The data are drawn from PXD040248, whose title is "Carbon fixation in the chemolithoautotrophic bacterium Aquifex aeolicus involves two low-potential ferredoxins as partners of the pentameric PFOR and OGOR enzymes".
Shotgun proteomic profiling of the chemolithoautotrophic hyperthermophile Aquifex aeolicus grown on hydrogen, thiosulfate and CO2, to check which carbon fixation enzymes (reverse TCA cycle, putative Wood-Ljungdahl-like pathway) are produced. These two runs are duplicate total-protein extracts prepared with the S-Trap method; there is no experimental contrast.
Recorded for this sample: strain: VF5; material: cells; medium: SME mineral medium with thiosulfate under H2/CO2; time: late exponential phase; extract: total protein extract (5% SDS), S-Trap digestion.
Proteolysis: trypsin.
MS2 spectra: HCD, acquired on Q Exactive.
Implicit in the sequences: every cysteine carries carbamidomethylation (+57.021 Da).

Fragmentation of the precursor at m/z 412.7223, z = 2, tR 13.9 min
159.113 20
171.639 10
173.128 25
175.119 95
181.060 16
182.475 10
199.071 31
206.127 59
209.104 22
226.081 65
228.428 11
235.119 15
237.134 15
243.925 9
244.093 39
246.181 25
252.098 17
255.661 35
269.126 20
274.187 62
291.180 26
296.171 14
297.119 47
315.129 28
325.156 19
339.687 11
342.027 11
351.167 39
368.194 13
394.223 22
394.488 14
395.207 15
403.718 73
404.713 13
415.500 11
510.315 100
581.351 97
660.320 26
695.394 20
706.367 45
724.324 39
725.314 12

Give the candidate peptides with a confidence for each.
ENAVHVR (prob. 0.99)

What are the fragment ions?
y4 = 510.315, y5 = 581.351, y1 = 175.119, parent-H2O++ = 403.718, b2-H2O = 226.081, y2 = 274.187, b3-H2O = 297.119, b2 = 244.093, y4++ = 255.661, b3 = 315.129, y5++ = 291.180, y3-NH3 = 394.223, y6 = 695.394, int VH = 237.134, y6-NH3++ = 339.687

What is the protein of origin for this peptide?
Small heat shock protein (Class I) (hspC, O67316), residues 72 to 78.

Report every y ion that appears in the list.
y1, y2, y4, y5 and y6.